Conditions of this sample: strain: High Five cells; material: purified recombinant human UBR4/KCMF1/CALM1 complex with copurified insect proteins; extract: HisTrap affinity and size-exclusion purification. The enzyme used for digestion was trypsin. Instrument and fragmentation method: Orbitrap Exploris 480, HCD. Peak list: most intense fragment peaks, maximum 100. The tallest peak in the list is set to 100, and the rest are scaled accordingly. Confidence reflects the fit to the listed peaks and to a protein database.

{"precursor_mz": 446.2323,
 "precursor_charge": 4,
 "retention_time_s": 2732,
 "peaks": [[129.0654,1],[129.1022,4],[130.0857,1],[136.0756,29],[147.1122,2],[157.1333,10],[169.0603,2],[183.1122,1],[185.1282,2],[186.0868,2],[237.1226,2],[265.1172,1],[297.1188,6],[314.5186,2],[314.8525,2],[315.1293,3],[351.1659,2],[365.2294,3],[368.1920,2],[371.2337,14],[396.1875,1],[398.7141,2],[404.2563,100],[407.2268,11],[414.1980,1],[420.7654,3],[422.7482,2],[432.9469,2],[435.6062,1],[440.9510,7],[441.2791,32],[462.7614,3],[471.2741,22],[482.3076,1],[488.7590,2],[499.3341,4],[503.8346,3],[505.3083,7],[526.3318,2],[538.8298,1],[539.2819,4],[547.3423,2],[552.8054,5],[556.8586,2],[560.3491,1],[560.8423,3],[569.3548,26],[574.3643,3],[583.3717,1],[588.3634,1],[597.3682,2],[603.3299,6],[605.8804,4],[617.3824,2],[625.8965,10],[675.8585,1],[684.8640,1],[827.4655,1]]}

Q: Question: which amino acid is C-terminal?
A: Lysine (K)

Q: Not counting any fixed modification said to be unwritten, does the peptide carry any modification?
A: None to report.

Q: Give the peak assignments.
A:
147.1122 y1 +K
422.7482 y6^2
471.2741 y7^2 +P
314.5186 y7^3
552.8054 y8^2 +Y
603.3299 y9^2 +T
684.8640 y10^2 +Y
315.1293 b3 +EGQ
414.1980 b4 +V
129.1022 y1-H2O
130.0857 y1-NH3
827.4655 y6-NH3
462.7614 y7-NH3^2
675.8585 y10-H2O^2
169.0603 b2-H2O
297.1188 b3-H2O
396.1875 b4-H2O
136.0756 imm. Y
314.8525 y7^3 iso1

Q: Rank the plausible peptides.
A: EGQVYTYPAQRWRK
Confidence: secure, 99%
Other candidates: n/a

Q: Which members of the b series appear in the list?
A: b3 and b4.

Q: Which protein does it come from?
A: Zinc finger protein ubi-d4 isoform X3 (LOC113494282, A0A7E5VJA1), residues 77 to 90.

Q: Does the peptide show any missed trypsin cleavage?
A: The chain stayed uncut after R11 and R13, which makes 2.

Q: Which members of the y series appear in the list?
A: y1, y6, y7, y8, y9 and y10.